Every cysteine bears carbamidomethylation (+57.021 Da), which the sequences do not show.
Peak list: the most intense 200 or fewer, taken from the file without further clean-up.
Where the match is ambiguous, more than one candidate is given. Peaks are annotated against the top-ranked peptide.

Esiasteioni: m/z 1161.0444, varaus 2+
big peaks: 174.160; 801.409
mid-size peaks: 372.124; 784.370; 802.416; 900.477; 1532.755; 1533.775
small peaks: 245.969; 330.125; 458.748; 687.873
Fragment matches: 801.41 y7 | 900.48 y8 +V | 1532.76 y14 | 784.37 y7-17 | 372.12 b3-17 | 802.42 y7+i
Call: QMEAESISSSEEIVPNSVEQK (confidence 0.60)

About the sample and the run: Taxon: Homo sapiens. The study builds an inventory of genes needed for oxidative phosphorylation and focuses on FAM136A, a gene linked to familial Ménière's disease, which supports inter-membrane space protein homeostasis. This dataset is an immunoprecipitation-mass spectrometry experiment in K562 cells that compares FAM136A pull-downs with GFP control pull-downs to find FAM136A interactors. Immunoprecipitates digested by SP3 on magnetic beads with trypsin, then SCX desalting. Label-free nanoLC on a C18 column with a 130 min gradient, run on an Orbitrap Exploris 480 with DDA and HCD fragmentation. Proteins were proteolysed with trypsin. MS/MS on Orbitrap Exploris 480, fragmentation by HCD.